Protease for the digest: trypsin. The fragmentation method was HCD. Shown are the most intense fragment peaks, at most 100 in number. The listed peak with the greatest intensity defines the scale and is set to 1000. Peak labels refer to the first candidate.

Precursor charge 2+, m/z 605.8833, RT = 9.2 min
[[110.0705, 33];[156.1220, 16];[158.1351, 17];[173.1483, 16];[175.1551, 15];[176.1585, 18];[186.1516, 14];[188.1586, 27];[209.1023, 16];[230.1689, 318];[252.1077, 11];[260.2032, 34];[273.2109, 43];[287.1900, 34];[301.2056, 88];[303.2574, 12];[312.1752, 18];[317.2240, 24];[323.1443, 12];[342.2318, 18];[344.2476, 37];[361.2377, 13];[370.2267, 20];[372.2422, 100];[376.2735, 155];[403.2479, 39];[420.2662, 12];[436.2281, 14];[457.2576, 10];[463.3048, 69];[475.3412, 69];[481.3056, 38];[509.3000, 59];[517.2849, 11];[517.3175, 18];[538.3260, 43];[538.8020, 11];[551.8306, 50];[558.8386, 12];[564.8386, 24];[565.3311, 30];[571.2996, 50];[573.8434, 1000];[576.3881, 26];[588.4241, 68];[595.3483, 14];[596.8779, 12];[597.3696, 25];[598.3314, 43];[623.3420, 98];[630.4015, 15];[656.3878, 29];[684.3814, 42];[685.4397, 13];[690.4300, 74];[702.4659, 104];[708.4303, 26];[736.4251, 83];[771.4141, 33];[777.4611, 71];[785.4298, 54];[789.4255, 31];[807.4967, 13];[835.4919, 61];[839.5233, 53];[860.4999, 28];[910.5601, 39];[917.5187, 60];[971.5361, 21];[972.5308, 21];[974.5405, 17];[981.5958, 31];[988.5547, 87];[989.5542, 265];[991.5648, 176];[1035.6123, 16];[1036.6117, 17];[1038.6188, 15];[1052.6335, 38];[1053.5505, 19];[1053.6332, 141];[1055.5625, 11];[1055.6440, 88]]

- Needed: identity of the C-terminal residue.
  K, that is, lysine.

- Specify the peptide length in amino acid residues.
  Length: 7 residues.

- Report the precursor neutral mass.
  Applying (m/z − 1.00728) × 2 yields 1209.752 Da.

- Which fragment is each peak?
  {"110.0705": "immonium H", "230.1689": "cleaved tag", "273.2109": "a1", "301.2056": "b1", "312.1752": "b4++", "323.1443": "AHN internal", "344.2476": "a2", "372.2422": "b2", "376.2735": "y1", "420.2662": "y5++", "436.2281": "AHNL internal", "475.3412": "y2", "481.3056": "a3", "509.3000": "b3", "588.4241": "y3", "595.3483": "a4", "596.8779": "precursor-H2O++", "597.3696": "precursor-NH3++", "623.3420": "b4", "685.4397": "y4-NH3", "702.4659": "y4", "708.4303": "a5", "736.4251": "b5", "807.4967": "a6", "835.4919": "b6", "839.5233": "y5", "910.5601": "y6"}

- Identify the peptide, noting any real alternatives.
  (tmt)-AAHNLVK(tmt)
Certainty: confident